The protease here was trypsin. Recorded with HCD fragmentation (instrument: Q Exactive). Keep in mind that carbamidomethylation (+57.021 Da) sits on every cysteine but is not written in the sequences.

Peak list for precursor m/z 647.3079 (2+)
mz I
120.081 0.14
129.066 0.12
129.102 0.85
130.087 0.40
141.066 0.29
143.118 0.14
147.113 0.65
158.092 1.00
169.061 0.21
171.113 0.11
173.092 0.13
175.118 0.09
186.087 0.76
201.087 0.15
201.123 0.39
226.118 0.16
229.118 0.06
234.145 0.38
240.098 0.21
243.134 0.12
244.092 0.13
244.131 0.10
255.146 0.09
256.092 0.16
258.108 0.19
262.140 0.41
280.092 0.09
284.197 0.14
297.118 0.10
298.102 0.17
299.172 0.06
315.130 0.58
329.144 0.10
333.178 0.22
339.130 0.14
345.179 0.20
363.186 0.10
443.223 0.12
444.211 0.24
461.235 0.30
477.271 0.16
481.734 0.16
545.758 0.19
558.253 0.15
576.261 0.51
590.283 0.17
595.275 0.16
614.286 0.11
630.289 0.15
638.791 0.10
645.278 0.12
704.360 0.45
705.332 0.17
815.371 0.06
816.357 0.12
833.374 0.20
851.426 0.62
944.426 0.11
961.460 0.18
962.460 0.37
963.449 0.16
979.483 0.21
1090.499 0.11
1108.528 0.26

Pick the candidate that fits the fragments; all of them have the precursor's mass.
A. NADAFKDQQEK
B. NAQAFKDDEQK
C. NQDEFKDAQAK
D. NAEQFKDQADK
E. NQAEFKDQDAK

Which one? D, NAEQFKDQADK. b and y ions matched: 4 for A, 4 for B, 2 for C, 13 for D and 8 for E.

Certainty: high
Fragment annotation: 120.081: immonium F | 129.102: y1-H2O | 130.087: y1-NH3 | 147.113: y1 | 158.092: a2 | 169.061: b2-NH3 | 173.092: internal AE-CO | 186.087: b2 | 201.087: internal AE | 240.098: internal EQ-H2O | 244.092: internal DQ | 244.131: y2-H2O | 258.108: internal EQ | 262.140: y2 | 297.118: b3-H2O | 298.102: b3-NH3 | 315.130: b3 | 329.144: internal AEQ | 333.178: y3 | 443.223: y4-H2O | 444.211: y4-NH3 | 461.235: y4 | 481.734: y8-NH3 2+ | 545.758: y9-H2O 2+ | 558.253: y5-H2O | 576.261: y5 | 590.283: y10 2+ | 638.791: parent-NH3 2+ | 704.360: y6 | 815.371: b7-H2O | 816.357: b7-NH3 | 833.374: b7 | 851.426: y7 | 962.460: y8-NH3 | 979.483: y8 | 1108.528: y9